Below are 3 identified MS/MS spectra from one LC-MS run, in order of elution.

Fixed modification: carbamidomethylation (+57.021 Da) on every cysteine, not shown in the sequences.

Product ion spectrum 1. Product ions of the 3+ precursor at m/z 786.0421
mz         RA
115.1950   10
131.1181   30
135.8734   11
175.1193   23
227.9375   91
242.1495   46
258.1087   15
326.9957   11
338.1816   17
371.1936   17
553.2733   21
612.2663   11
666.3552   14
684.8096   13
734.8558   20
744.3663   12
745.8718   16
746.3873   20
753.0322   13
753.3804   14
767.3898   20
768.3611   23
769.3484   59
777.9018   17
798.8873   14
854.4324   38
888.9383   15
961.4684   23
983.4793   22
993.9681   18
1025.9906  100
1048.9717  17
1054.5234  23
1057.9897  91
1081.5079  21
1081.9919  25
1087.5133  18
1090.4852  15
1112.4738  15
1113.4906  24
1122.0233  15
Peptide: LQEEM[+15.9949]LQREEAESTLQSYR (very high)
Marked peaks:
  1025.9906 y17-CH4SO^2+
  1057.9897 y17^2+
  242.1495 b2
  854.4324 y7
  1113.4906 y18-NH3^2+
  1054.5234 y9
  175.1193 y1
  983.4793 y8
  553.2733 y4
  734.8558 y12^2+
  338.1816 y2
  371.1936 b3
  1048.9717 y17-H2O^2+
  258.1087 internal-QE
  1122.0233 y18^2+
  666.3552 y5
  798.8873 y13^2+

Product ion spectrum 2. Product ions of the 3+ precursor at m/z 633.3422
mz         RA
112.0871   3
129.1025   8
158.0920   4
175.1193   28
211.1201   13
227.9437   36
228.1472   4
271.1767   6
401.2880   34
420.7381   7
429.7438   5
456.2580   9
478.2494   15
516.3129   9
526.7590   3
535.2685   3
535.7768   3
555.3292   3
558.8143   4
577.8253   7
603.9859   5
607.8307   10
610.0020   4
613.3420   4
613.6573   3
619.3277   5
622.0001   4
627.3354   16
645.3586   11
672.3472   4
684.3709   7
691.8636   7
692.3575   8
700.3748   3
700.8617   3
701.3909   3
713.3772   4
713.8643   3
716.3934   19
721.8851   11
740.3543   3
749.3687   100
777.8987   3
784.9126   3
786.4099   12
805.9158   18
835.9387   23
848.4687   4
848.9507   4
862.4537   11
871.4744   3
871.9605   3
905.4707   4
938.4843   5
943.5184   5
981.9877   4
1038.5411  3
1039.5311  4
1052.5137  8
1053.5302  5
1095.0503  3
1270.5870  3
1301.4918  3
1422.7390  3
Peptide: ARVEVERDNLAEDILR (very high)
Marked peaks:
  749.3687 b13^2+
  401.2880 y3
  175.1193 y1
  835.9387 y14^2+
  716.3934 y6
  805.9158 b14^2+
  627.3354 b11^2+
  478.2494 b8^2+
  211.1201 b2-NH3
  786.4099 y13^2+
  721.8851 y12^2+
  862.4537 b15^2+
  645.3586 y5
  607.8307 y10^2+
  516.3129 y4
  456.2580 b4
  1052.5137 b9-NH3
  684.3709 b6
  691.8636 b12^2+
  420.7381 b7^2+
  271.1767 y2-NH3
  943.5184 y8
  938.4843 b8-NH3
  905.4707 y15-NH3^2+
  672.3472 y11^2+
  713.3772 y12-NH3^2+
  158.0920 y1-NH3
  228.1472 b2
  112.0871 Imm-R-NH3
  740.3543 b13-H2O^2+
  777.8987 y13-NH3^2+
  555.3292 b5
  535.2685 b9^2+
  526.7590 b9-NH3^2+

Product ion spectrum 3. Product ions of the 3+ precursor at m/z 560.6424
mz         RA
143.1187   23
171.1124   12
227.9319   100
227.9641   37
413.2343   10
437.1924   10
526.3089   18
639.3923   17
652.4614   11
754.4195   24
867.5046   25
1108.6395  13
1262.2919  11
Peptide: GLGTNEGAIIDIITHR (high)
Marked peaks:
  867.5046 y7
  754.4195 y6
  143.1187 a2
  526.3089 y4
  639.3923 y5
  1108.6395 y10
  171.1124 b2

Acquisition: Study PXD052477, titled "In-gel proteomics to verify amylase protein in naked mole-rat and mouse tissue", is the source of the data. Organisms in this study: Mus musculus and Heterocephalus glaber. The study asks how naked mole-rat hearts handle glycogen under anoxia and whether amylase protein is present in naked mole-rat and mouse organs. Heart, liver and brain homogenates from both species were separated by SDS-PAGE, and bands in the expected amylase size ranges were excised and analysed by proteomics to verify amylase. Tissue homogenized in RIPA, SDS-PAGE, gel bands (22-65 kDa) excised, reduced, alkylated, trypsin digested, StageTip cleanup; nanoLC C18 on Orbitrap Exploris 480 with FAIMS (-40/-60 V), DDA top 12. Sample details: extract: in-gel tryptic digest. Proteins were cut into peptides with trypsin. Fragmentation by HCD; spectra measured on Orbitrap Exploris 480.